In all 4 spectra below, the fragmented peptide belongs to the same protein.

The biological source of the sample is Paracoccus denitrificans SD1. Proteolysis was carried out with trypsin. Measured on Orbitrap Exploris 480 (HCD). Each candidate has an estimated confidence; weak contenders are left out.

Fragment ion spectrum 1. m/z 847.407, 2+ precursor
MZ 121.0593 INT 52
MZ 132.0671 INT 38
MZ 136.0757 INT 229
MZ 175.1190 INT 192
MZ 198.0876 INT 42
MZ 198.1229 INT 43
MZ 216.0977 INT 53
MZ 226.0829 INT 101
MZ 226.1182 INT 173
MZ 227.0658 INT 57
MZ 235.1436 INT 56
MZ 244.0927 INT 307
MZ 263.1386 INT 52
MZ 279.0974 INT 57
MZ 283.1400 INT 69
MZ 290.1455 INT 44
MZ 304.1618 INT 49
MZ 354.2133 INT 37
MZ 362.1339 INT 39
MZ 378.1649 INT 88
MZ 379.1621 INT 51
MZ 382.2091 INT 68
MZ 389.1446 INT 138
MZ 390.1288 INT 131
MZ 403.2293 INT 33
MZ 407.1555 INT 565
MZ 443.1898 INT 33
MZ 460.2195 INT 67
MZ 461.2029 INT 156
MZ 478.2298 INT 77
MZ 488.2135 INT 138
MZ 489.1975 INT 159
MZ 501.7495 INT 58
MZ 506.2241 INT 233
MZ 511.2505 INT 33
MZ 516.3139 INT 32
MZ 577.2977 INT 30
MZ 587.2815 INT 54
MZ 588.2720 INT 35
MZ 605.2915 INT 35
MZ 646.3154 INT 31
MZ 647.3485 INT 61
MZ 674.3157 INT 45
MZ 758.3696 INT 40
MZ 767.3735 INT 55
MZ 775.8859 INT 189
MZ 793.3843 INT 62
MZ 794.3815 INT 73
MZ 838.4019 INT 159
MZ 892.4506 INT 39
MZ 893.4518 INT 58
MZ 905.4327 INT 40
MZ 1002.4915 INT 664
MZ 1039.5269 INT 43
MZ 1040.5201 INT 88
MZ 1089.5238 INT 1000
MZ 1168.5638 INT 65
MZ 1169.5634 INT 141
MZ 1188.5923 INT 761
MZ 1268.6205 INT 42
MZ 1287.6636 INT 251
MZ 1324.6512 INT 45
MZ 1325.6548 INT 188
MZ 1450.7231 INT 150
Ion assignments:
| m/z | ion |
|---|---|
| 1089.5238 | y9 |
| 1188.5923 | y10 |
| 1002.4915 | y8 |
| 407.1555 | b3 |
| 244.0927 | b2 |
| 1287.6636 | y11 |
| 506.2241 | b4 |
| 136.0757 | imm. Y |
| 175.1190 | y1 |
| 489.1975 | b4-NH3 |
| 838.4019 | prec-H2O^2 |
| 1450.7231 | y12 |
| 389.1446 | b3-H2O |
| 488.2135 | b4-H2O |
| 390.1288 | b3-NH3 |
| 226.0829 | b2-H2O |
| 378.1649 | internal-DYV |
| 478.2298 | a4 |
| 647.3485 | y5 |
| 501.7495 | y8^2 |
| 227.0658 | b2-NH3 |
| 279.0974 | internal-DY |
| 235.1436 | internal-YV-CO |
| 587.2815 | b5-H2O |
| 216.0977 | a2 |
| 263.1386 | internal-YV |
| 379.1621 | a3 |
| 674.3157 | b6-H2O |
| 290.1455 | y2 |
| 905.4327 | y7 |
| 588.2720 | b5-NH3 |
| 605.2915 | b5 |
| 403.2293 | y3 |
| 516.3139 | y4 |
| 577.2977 | a5 |
Peptide matches:
- QDYVVSPEEMLLDR [0.99]

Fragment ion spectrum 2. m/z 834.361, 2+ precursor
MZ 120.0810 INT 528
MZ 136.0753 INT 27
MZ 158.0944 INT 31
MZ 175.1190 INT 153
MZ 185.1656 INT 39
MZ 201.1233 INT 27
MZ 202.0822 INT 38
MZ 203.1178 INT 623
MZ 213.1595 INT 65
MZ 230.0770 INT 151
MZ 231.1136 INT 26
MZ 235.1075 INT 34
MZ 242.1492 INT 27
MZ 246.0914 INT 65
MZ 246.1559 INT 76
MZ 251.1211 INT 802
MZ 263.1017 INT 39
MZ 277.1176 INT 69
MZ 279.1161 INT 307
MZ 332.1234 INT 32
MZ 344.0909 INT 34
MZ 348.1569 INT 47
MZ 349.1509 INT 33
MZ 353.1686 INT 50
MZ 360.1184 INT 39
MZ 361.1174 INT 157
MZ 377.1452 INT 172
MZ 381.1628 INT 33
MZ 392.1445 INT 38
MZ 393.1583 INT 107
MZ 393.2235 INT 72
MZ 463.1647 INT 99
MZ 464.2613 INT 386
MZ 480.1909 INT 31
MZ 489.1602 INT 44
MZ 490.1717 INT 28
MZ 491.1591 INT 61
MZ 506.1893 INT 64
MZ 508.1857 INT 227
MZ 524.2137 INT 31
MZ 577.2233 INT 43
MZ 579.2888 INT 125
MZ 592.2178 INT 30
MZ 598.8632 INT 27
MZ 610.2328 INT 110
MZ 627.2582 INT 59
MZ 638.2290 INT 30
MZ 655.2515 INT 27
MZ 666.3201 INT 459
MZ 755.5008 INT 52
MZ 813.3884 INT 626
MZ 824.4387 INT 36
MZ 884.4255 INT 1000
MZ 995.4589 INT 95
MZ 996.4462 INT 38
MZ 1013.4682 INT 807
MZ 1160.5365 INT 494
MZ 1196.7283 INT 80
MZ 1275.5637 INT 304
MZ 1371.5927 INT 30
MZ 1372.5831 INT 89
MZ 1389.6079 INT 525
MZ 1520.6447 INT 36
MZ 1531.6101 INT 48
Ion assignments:
| m/z | ion |
|---|---|
| 884.4255 | y8 |
| 1013.4682 | y9 |
| 251.1211 | a2 |
| 813.3884 | y7 |
| 120.0810 | imm. F |
| 1389.6079 | y12 |
| 1160.5365 | y10 |
| 666.3201 | y6 |
| 464.2613 | y4 |
| 279.1161 | b2 |
| 1275.5637 | y11 |
| 508.1857 | b4 |
| 377.1452 | internal-NDF |
| 361.1174 | internal-MND |
| 175.1190 | y1 |
| 230.0770 | internal-ND |
| 579.2888 | y5 |
| 393.1583 | b3 |
| 995.4589 | y9-H2O |
| 1372.5831 | y12-NH3 |
| 246.1559 | y2 |
| 393.2235 | y3 |
| 277.1176 | internal-FE |
| 246.0914 | internal-MN |
| 506.1893 | internal-NDFE |
| 491.1591 | b4-NH3 |
| 627.2582 | a5 |
| 348.1569 | internal-FEA |
| 263.1017 | internal-DF |
| 996.4462 | y9-NH3 |
| 392.1445 | internal-DFE |
| 202.0822 | internal-ND-CO |
| 1520.6447 | y13 |
| 235.1075 | internal-FS |
| 480.1909 | a4 |
| 158.0944 | y1-NH3 |
| 638.2290 | b5-NH3 |
| 1371.5927 | y12-H2O |
| 490.1717 | b4-H2O |
| 655.2515 | b5 |
Peptide matches:
- FMNDFEAFSDAFAR [0.99]

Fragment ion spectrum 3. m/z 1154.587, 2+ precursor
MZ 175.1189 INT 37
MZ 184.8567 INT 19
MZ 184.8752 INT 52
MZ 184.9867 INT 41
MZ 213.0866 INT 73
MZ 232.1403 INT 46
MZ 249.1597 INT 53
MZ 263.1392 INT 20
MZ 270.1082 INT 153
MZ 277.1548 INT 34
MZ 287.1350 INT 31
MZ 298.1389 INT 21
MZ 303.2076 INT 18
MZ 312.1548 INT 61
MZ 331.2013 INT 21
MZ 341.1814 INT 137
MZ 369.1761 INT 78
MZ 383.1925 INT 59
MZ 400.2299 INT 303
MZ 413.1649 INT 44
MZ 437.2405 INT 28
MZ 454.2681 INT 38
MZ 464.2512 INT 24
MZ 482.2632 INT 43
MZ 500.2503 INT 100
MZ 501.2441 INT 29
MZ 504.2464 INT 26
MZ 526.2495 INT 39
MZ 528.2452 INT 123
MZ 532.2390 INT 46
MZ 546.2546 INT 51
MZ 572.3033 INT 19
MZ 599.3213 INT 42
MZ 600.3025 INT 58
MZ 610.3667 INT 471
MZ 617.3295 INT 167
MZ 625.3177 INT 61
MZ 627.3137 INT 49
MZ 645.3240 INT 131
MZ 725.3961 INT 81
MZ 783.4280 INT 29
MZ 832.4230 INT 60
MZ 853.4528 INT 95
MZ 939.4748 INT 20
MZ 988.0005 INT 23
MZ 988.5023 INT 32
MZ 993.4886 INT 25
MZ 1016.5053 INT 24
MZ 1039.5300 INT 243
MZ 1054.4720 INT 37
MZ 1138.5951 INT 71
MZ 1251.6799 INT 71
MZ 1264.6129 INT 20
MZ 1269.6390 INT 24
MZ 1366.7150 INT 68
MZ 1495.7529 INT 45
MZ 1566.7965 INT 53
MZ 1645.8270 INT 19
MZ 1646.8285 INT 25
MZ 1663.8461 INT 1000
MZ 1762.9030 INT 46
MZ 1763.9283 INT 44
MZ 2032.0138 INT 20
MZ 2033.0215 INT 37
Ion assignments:
| m/z | ion |
|---|---|
| 1663.8461 | y15 |
| 610.3667 | y6 |
| 400.2299 | y4 |
| 1039.5300 | y9 |
| 617.3295 | a6 |
| 270.1082 | internal-GPD |
| 645.3240 | b6 |
| 528.2452 | b5-H2O |
| 853.4528 | y8 |
| 725.3961 | y7 |
| 369.1761 | internal-GPDV |
| 213.0866 | internal-PD |
| 1251.6799 | y11 |
| 1138.5951 | y10 |
| 1366.7150 | y12 |
| 625.3177 | internal-PAEDLV |
| 312.1548 | internal-PDV |
| 832.4230 | y15^2 |
| 383.1925 | internal-LGPD |
| 1566.7965 | y14 |
| 249.1597 | a2 |
| 546.2546 | b5 |
| 627.3137 | b6-H2O |
| 1762.9030 | y16 |
| 232.1403 | y2 |
| 1495.7529 | y13 |
| 413.1649 | internal-PAED |
| 526.2495 | internal-PAEDL |
| 175.1189 | y1 |
| 2033.0215 | y19 isotope |
| 277.1548 | b2 |
| 988.5023 | y18^2 isotope |
| 1646.8285 | y15-NH3 |
| 1269.6390 | b12 |
| 1016.5053 | y19^2 |
| 988.0005 | y18^2 |
| 298.1389 | internal-PAE |
| 2032.0138 | y19 |
| 939.4748 | y17^2 |
| 1645.8270 | y15-H2O |
Peptide matches:
- YLGPDVPAEDLVWQDPIPAGR [0.99]

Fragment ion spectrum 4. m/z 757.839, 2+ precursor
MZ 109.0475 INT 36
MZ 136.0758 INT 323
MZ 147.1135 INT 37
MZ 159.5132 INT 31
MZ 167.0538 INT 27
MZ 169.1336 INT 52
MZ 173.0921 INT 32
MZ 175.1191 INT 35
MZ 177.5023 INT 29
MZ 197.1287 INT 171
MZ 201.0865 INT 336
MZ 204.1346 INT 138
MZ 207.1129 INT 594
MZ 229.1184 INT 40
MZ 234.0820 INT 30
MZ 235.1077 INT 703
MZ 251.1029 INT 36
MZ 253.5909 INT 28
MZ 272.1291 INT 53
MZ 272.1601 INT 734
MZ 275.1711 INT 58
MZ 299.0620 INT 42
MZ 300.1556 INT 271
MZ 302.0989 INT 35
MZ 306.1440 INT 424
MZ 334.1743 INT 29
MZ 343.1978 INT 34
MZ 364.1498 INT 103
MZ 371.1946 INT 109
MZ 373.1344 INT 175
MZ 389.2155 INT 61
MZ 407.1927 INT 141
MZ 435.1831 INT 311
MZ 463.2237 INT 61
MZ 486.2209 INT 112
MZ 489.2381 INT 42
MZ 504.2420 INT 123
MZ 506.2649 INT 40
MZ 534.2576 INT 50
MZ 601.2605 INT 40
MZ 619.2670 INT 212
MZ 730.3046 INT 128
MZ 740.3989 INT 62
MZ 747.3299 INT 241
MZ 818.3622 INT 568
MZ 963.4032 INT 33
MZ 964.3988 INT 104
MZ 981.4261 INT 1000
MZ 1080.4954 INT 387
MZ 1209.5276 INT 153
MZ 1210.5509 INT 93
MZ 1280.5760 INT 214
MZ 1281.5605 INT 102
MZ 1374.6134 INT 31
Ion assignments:
| m/z | ion |
|---|---|
| 981.4261 | y9 |
| 235.1077 | b2 |
| 207.1129 | a2 |
| 818.3622 | y8 |
| 306.1440 | b3 |
| 1080.4954 | y10 |
| 201.0865 | internal-AE |
| 136.0758 | imm. Y |
| 435.1831 | b4 |
| 300.1556 | internal-AEV |
| 747.3299 | y7 |
| 1280.5760 | y12 |
| 619.2670 | y6 |
| 1209.5276 | y11 |
| 407.1927 | a4 |
| 204.1346 | y2 |
| 730.3046 | y7-NH3 |
| 504.2420 | y5 |
| 964.3988 | y9-NH3 |
| 364.1498 | internal-YAE |
| 389.2155 | y4 |
| 275.1711 | y3 |
| 534.2576 | b5 |
| 229.1184 | internal-EV |
| 601.2605 | y6-H2O |
| 147.1135 | y1 |
| 173.0921 | internal-AE-CO |
| 334.1743 | internal-VYA |
Peptide matches:
- AYAEVYAQDDNAGK [0.99]

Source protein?
Catalase-peroxidase (katG, A1B4Z0).

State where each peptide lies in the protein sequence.
FMNDFEAFSDAFAR (395-408), YLGPDVPAEDLVWQDPIPAGR (424-444), QDYVVSPEEMLLDR (585-598), AYAEVYAQDDNAGK (690-703).

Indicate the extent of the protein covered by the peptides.
Of 725 residues, they cover 63 (9%).